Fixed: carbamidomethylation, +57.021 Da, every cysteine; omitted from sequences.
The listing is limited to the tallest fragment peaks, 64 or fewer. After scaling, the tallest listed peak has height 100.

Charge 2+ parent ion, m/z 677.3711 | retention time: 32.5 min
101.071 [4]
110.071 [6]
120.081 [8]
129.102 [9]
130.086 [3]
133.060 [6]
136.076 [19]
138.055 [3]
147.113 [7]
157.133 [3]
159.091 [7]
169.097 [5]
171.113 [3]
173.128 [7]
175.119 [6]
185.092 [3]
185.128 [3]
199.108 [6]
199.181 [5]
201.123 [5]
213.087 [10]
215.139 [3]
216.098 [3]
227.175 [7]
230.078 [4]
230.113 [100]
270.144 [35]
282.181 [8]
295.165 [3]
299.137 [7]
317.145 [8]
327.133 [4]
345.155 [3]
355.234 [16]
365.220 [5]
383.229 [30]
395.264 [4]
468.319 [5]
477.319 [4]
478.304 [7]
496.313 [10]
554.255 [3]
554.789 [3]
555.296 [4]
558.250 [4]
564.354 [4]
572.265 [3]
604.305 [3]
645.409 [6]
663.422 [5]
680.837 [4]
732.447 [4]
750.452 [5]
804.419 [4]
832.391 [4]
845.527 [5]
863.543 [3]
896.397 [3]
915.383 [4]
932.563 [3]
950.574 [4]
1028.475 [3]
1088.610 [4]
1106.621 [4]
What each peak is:
y1 133.060
y2 230.113
y3 317.145
y6 604.305
b2 227.175
b4 477.319
b5 564.354
b6 663.422
b7 750.452
b8 863.543
b9 950.574
y2-NH3 213.087
y3-H2O 299.137
b6-H2O 645.409
b7-H2O 732.447
b8-H2O 845.527
b9-H2O 932.563
b11-H2O 1106.621
a2 199.181
int(SL-CO) 173.128
int(SP) 185.092
int(SL) 201.123
imm(H) 110.071
Call: ILIHSVSLSSSPN (99%)
PTMs: none
Precursor error: -1.7 ppm
Intensity explained: 44%
Bond coverage: 10 of 12
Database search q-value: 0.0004
Protein match: WD repeat-containing protein 36 (WDR36, Q8NI36)
Residues: 516-528
Organism: Homo sapiens
Observed mass: 1352.728 Da
Order taken from the database: I3-H4

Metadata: Sample species: Homo sapiens. HEK293T cells transfected 48 h with FLAG-MELK or empty vector; lysates immunoprecipitated with anti-FLAG M2 agarose, eluted with 3×FLAG peptide, trypsin digested; LC-MS/MS on Q Exactive HF. Conditions of this sample: strain: HEK293T; material: cell lysate; extract: anti-FLAG immunoprecipitate, 3×FLAG peptide eluate; time: 48 h after transfection. Proteins were proteolysed with trypsin. Fragmentation was carried out by HCD, with Q Exactive HF as the instrument.